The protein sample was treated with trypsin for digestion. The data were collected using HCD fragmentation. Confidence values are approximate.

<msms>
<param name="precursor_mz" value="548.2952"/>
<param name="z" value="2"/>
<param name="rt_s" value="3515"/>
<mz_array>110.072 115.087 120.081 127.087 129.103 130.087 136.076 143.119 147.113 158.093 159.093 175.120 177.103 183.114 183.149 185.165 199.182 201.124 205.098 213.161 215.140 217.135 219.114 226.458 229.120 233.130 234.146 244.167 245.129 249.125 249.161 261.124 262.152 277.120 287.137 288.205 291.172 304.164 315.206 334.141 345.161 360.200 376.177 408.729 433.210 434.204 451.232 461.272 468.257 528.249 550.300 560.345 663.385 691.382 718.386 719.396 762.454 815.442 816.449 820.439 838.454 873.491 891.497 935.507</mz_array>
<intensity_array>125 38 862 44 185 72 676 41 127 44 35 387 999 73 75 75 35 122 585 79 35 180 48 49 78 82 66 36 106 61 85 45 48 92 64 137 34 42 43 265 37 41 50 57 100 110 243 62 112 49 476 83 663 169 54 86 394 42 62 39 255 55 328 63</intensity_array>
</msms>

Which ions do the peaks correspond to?
ion	m/z
imm F	120.081
y1-NH3	158.093
y1	175.120
a2	177.103
int(VL-CO)	185.165
int(EV-CO)	201.124
b2	205.098
int(VL)	213.161
int(EV)	229.120
int(FE-CO)	249.125
int(FE)	277.120
y2-NH3	287.137
y2	304.164
b3	334.141
b4	433.210
y3-NH3	434.204
y3	451.232
y4	550.300
y5	663.385
y6	762.454
y7-H2O	873.491
y7	891.497

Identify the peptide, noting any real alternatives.
- GFEVLVFER	0.99

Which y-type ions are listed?
y1, y2, y3, y4, y5, y6 and y7.